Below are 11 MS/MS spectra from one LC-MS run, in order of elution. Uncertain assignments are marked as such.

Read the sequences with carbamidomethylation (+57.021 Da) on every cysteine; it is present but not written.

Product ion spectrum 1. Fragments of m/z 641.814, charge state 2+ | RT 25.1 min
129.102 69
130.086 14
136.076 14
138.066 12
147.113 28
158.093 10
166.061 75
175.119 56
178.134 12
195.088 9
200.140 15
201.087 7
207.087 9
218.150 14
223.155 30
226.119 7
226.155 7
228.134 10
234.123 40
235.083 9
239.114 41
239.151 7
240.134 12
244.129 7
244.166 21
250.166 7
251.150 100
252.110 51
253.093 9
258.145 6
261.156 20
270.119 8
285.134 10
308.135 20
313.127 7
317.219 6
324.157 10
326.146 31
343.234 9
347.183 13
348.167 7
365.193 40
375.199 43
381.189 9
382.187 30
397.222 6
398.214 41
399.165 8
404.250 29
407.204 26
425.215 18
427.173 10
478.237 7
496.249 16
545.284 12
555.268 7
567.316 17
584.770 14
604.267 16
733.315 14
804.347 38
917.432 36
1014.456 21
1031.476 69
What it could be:
#1 IHNIAENDAER at M+1 - 0.99
Assigned peaks: 175.119 (y1) | 375.199 (y3) | 604.267 (y5) | 733.315 (y6) | 804.347 (y7) | 917.432 (y8) | 1031.476 (y9) | 584.770 (y10(2+)) | 251.150 (b2) | 365.193 (b3) | 158.093 (y1-NH3) | 1014.456 (y9-NH3) | 347.183 (b3-H2O) | 348.167 (b3-NH3) | 223.155 (a2)

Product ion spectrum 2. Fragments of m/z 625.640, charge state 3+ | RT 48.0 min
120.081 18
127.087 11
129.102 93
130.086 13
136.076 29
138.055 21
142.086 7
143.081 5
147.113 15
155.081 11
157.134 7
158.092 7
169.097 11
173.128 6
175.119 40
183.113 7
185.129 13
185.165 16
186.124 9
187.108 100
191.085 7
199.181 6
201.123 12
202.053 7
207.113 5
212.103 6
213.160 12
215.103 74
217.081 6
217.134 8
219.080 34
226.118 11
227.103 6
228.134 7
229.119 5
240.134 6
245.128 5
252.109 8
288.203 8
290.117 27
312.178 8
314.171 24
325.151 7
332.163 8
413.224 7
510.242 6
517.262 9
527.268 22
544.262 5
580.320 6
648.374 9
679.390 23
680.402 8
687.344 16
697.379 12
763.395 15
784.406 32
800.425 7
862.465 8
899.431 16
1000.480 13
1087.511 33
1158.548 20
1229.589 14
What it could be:
#1 DVVLAM(+15.99)AASTDSGINTHR at M+1 - 0.99
Assigned peaks: 175.119 (y1) | 312.178 (y2) | 413.224 (y3) | 527.268 (y4) | 697.379 (y6) | 784.406 (y7) | 899.431 (y8) | 1000.480 (y9) | 1087.511 (y10) | 544.262 (y10(2+)) | 1158.548 (y11) | 1229.589 (y12) | 215.103 (b2) | 314.171 (b3) | 158.092 (y1-NH3) | 510.242 (y4-NH3) | 187.108 (a2) | 143.081 (internal-AA) | 157.134 (internal-LA-CO) | 185.129 (internal-LA) | 185.165 (internal-VL-CO) | 191.085 (internal-AM(+15.99)-CO) | 213.160 (internal-VL) | 217.081 (internal-TD) | 219.080 (internal-AM(+15.99)) | 228.134 (internal-IN) | 290.117 (internal-AM(+15.99)A) | 332.163 (internal-LAM(+15.99))

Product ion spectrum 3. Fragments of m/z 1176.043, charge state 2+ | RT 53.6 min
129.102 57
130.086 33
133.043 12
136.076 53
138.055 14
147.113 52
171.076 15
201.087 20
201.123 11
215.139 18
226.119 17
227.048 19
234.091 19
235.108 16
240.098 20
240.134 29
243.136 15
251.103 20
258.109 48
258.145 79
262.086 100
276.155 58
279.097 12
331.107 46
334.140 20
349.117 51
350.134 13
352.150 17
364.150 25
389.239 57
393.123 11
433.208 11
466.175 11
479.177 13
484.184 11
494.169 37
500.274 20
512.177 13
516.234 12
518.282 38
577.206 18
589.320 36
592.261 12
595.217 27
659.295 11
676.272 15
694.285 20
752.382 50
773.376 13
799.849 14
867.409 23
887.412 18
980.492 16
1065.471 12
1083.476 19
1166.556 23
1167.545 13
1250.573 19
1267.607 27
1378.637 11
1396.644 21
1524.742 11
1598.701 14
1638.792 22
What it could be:
#1 TCSYTVNKETGELDYAEIEK at M+1 - 0.99
Assigned peaks: 147.113 (y1) | 276.155 (y2) | 389.239 (y3) | 518.282 (y4) | 589.320 (y5) | 752.382 (y6) | 867.409 (y7) | 980.492 (y8) | 1166.556 (y10) | 1267.607 (y11) | 1396.644 (y12) | 1524.742 (y13) | 1638.792 (y14) | 262.086 (b2) | 349.117 (b3) | 512.177 (b4) | 1083.476 (b9) | 1598.701 (b14) | 799.849 (b14(2+)) | 129.102 (y1-H2O) | 130.086 (y1-NH3) | 258.145 (y2-H2O) | 500.274 (y4-H2O) | 1250.573 (y11-NH3) | 1378.637 (y12-H2O) | 331.107 (b3-H2O) | 494.169 (b4-H2O) | 595.217 (b5-H2O) | 694.285 (b6-H2O) | 1065.471 (b9-H2O) | 234.091 (a2) | 484.184 (a4) | 201.087 (internal-AE) | 201.123 (internal-TV) | 215.139 (internal-EL-CO) | 235.108 (internal-YA) | 243.136 (internal-EL) | 251.103 (internal-SY) | 279.097 (internal-DY) | 334.140 (internal-SYT-H2O) | 350.134 (internal-DYA) | 352.150 (internal-SYT) | 364.150 (internal-YAE) | 479.177 (internal-DYAE) | 133.043 (imm(C(cam))) | 136.076 (imm(Y))

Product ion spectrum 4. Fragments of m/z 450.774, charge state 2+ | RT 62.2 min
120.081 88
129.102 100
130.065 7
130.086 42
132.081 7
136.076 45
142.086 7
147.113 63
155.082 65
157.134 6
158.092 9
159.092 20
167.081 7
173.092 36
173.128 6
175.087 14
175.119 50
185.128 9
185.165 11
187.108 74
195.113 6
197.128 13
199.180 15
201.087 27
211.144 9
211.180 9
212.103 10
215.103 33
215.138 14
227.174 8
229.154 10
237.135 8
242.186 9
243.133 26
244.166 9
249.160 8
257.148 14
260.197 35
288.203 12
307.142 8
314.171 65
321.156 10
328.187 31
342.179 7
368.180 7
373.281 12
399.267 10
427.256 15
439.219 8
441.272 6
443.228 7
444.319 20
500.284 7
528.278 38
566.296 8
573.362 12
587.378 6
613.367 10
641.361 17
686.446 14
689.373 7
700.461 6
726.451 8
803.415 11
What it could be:
#1 AE(+14.02)LEALIK - 0.85
Assigned peaks: 147.113 (y1) | 260.197 (y2) | 373.281 (y3) | 444.319 (y4) | 573.362 (y5) | 686.446 (y6) | 215.103 (b2) | 328.187 (b3) | 129.102 (y1-H2O) | 130.086 (y1-NH3) | 242.186 (y2-H2O) | 439.219 (b4-H2O) | 187.108 (a2) | 314.171 (internal-LEA) | 427.256 (internal-LEAL)

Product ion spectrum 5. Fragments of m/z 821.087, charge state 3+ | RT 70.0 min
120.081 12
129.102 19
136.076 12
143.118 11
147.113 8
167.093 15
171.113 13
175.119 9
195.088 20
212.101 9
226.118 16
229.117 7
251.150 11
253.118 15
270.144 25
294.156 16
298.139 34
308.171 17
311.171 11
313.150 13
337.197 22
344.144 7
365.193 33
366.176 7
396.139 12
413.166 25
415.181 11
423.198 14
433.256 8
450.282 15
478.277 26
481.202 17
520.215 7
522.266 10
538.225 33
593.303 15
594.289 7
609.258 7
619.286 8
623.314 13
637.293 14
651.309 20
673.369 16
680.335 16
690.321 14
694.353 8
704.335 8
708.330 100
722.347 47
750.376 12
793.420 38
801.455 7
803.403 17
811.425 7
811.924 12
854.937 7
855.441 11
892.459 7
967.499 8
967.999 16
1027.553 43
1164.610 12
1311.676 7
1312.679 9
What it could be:
#1 AN(+0.98)LDLPQSPNVFHPEKPSAVGSR - 0.85
Assigned peaks: 175.119 (y1) | 673.369 (y7) | 801.455 (y8) | 1027.553 (y10) | 1164.610 (y11) | 1311.676 (y12) | 811.425 (y15(2+)) | 854.937 (y16(2+)) | 967.499 (y18(2+)) | 415.181 (b4) | 120.081 (imm(F)) | 811.924 (y15(2+) isotope) | 855.441 (y16(2+) isotope) | 967.999 (y18(2+) isotope) | 1312.679 (y12 isotope)

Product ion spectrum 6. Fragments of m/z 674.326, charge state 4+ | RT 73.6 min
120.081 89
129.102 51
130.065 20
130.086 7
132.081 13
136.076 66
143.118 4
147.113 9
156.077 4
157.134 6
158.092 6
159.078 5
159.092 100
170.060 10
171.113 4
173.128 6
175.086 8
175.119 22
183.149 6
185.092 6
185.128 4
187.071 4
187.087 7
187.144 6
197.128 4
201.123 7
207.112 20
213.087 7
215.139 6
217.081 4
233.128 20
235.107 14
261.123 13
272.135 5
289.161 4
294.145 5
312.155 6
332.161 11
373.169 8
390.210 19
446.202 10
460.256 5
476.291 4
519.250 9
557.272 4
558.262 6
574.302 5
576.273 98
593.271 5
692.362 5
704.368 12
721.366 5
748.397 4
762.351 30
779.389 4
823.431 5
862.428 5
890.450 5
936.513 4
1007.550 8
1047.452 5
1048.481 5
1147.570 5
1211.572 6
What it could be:
#1 YALTDSM(+15.99)WVKPYANFWGETNRK at M+1 - 0.65
#2 YALTDSMW(+15.99)VKPYANFWGETNRK at M+1 - 0.15
Assigned peaks (first sequence): 147.113 (y1) | 704.368 (y6) | 890.450 (y7) | 235.107 (b2) | 1211.572 (b10) | 129.102 (y1-H2O) | 130.086 (y1-NH3) | 1147.570 (b10-CH4SO) | 207.112 (a2) | 157.134 (internal-AL-CO) | 159.078 (internal-GE-CO) | 185.128 (internal-AL) | 187.071 (internal-GE) | 187.144 (internal-LT-CO) | 197.128 (internal-LT-H2O) | 215.139 (internal-LT) | 217.081 (internal-TD) | 233.128 (internal-PY-CO) | 261.123 (internal-PY) | 332.161 (internal-PYA) | 446.202 (internal-PYAN) | 460.256 (internal-KPYA) | 593.271 (internal-PYANF) | 120.081 (imm(F)) | 136.076 (imm(Y)) | 159.092 (imm(W))

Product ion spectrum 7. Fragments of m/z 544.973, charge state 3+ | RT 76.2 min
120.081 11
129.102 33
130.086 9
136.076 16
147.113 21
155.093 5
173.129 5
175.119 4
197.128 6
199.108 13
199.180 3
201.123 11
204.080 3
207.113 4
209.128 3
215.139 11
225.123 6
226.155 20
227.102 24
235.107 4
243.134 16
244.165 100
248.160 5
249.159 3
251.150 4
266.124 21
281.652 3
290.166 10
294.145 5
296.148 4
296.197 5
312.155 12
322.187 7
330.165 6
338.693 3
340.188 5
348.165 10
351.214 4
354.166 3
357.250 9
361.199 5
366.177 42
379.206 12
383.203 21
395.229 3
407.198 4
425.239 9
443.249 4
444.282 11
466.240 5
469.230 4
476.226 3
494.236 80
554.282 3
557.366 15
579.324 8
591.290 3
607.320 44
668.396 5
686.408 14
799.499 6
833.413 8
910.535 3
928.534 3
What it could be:
#1 DLHQIPELELSLPK at M+1 - 0.99
Assigned peaks: 147.113 (y1) | 244.165 (y2) | 357.250 (y3) | 444.282 (y4) | 557.366 (y5) | 686.408 (y6) | 799.499 (y7) | 928.534 (y8) | 366.177 (b3) | 494.236 (b4) | 607.320 (b5) | 833.413 (b7) | 129.102 (y1-H2O) | 130.086 (y1-NH3) | 226.155 (y2-H2O) | 668.396 (y6-H2O) | 348.165 (b3-H2O) | 476.226 (b4-H2O) | 201.123 (a2) | 466.240 (a4) | 579.324 (a5) | 199.108 (internal-PE-CO) | 215.139 (internal-EL-CO) | 225.123 (internal-EL-H2O) | 227.102 (internal-PE) | 243.134 (internal-EL) | 251.150 (internal-LH) | 266.124 (internal-HQ) | 312.155 (internal-ELS-H2O) | 330.165 (internal-ELS) | 340.188 (internal-IPE) | 379.206 (internal-LHQ) | 443.249 (internal-LELS) | 469.230 (internal-PELE)

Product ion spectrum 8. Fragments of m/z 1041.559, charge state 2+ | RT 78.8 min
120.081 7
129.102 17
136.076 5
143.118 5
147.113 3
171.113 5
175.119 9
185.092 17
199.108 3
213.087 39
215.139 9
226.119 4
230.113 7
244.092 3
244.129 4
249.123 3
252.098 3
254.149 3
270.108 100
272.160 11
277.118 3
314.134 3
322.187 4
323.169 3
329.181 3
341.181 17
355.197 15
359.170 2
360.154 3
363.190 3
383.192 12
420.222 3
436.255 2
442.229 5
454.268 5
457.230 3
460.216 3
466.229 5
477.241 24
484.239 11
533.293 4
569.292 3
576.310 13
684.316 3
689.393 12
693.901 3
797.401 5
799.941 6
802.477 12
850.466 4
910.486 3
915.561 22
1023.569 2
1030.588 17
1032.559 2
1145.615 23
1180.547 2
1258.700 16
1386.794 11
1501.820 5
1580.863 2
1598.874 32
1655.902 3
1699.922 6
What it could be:
#1 (+26.02)-DAGITPDKIDDILLVGGSTR - 0.90
Assigned peaks: 175.119 (y1) | 420.222 (y4) | 477.241 (y5) | 576.310 (y6) | 689.393 (y7) | 802.477 (y8) | 915.561 (y9) | 1030.588 (y10) | 1145.615 (y11) | 1258.700 (y12) | 1386.794 (y13) | 693.901 (y13(2+)) | 1501.820 (y14) | 1598.874 (y15) | 799.941 (y15(2+)) | 1699.922 (y16) | 850.466 (y16(2+)) | 213.087 (b2) | 270.108 (b3) | 383.192 (b4) | 484.239 (b5) | 460.216 (y5-NH3) | 1580.863 (y15-H2O) | 252.098 (b3-H2O) | 466.229 (b5-H2O) | 185.092 (a2) | 355.197 (a4) | 1032.559 (parent-H2O(2+)) | 143.118 (internal-GI-CO) | 171.113 (internal-GI) | 199.108 (internal-TP) | 215.139 (internal-IT) | 244.129 (internal-DK) | 254.149 (internal-GIT-H2O) | 272.160 (internal-GIT) | 314.134 (internal-TPD) | 341.181 (internal-PDK) | 442.229 (internal-TPDK) | 454.268 (internal-PDKI) | 457.230 (internal-IDDI) | 569.292 (internal-PDKID) | 684.316 (internal-PDKIDD)

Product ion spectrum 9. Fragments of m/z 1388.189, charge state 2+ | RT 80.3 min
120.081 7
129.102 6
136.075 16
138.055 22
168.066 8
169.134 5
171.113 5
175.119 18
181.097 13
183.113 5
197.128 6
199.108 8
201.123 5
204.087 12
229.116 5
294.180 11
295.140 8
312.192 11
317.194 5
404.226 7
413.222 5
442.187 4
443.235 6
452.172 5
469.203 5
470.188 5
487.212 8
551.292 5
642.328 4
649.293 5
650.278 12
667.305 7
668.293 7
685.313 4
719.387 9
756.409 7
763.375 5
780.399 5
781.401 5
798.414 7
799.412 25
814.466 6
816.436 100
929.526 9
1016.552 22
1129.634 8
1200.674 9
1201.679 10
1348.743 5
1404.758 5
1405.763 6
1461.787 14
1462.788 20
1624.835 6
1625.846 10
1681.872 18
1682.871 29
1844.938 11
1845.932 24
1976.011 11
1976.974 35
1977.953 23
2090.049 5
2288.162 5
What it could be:
#1 LDGSNPTIMYGYGGFAISLPPAFSAAR at M+2 - 0.99
Assigned peaks: 175.119 (y1) | 317.194 (y3) | 404.226 (y4) | 551.292 (y5) | 719.387 (y7) | 816.436 (y8) | 929.526 (y9) | 1016.552 (y10) | 1129.634 (y11) | 1200.674 (y12) | 1404.758 (y14) | 1461.787 (y15) | 1624.835 (y16) | 1681.872 (y17) | 1844.938 (y18) | 1976.011 (y19) | 229.116 (b2) | 487.212 (b5) | 685.313 (b7) | 798.414 (b8) | 799.412 (y8-NH3) | 469.203 (b5-H2O) | 470.188 (b5-NH3) | 667.305 (b7-H2O) | 668.293 (b7-NH3) | 780.399 (b8-H2O) | 201.123 (a2) | 171.113 (internal-PT-CO) | 181.097 (internal-PT-H2O) | 199.108 (internal-PT) | 294.180 (internal-PTI-H2O) | 312.192 (internal-PTI) | 443.235 (internal-PTIM) | 120.081 (imm(F)) | 136.075 (imm(Y)) | 781.401 (b8-H2O isotope) | 1201.679 (y12 isotope) | 1405.763 (y14 isotope) | 1462.788 (y15 isotope) | 1625.846 (y16 isotope) | 1682.871 (y17 isotope) | 1845.932 (y18 isotope)

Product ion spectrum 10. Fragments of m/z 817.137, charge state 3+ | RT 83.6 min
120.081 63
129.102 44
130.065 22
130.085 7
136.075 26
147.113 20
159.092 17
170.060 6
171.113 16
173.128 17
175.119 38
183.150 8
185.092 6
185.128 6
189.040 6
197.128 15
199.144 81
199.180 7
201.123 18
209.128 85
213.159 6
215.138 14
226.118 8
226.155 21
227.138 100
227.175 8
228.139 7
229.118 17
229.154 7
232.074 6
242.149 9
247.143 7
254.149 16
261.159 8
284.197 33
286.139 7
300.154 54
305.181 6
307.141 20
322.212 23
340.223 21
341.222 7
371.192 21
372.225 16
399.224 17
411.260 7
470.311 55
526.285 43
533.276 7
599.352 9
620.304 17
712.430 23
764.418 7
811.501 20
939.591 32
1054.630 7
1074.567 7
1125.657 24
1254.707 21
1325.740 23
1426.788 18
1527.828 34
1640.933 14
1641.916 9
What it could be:
#1 (+26.02)-ISIADLAVLTTAEADKVLEPVVR - 0.90
Assigned peaks: 175.119 (y1) | 470.311 (y4) | 599.352 (y5) | 712.430 (y6) | 811.501 (y7) | 939.591 (y8) | 1054.630 (y9) | 1125.657 (y10) | 1254.707 (y11) | 1325.740 (y12) | 1426.788 (y13) | 1527.828 (y14) | 764.418 (y14(2+)) | 1640.933 (y15) | 227.138 (b2) | 340.223 (b3) | 411.260 (b4) | 526.285 (b5) | 209.128 (b2-H2O) | 322.212 (b3-H2O) | 199.144 (a2) | 171.113 (internal-AV) | 173.128 (internal-SI-CO) | 185.128 (internal-IA) | 197.128 (internal-PV) | 201.123 (internal-SI) | 213.159 (internal-VL) | 215.138 (internal-LT) | 229.118 (internal-DL) | 284.197 (internal-LAV) | 300.154 (internal-IAD) | 371.192 (internal-ADLA) | 399.224 (internal-DLAV)

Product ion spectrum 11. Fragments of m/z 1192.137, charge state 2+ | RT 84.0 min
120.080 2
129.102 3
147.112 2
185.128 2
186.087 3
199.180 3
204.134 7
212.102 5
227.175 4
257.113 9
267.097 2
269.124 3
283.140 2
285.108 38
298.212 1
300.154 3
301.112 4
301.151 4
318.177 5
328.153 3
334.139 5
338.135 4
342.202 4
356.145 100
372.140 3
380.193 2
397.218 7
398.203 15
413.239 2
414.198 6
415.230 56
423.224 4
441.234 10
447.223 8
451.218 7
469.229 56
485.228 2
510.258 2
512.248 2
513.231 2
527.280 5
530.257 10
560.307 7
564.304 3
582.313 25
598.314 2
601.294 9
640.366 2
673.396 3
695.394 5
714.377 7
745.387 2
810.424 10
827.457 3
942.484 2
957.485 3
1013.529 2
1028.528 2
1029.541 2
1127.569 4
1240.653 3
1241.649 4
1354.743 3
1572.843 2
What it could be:
#1 VEPKLSGLSRPQ(+0.98)FAVDLPEGGGK at M+1 - 0.35
Assigned peaks: 147.112 (y1) | 204.134 (y2) | 318.177 (y4) | 447.223 (y5) | 942.484 (y10) | 129.102 (y1-H2O) | 301.151 (y4-NH3) | 601.294 (y12-NH3(2+)) | 120.080 (imm(F))

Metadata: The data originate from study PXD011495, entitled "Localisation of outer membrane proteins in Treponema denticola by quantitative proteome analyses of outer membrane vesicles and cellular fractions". The sample originates from Treponema denticola ATCC 35405. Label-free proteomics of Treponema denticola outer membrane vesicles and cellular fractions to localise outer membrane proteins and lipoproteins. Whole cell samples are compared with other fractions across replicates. Experimental condition: strain: ATCC 35405. The protease here was trypsin. Spectrometer: Q Exactive.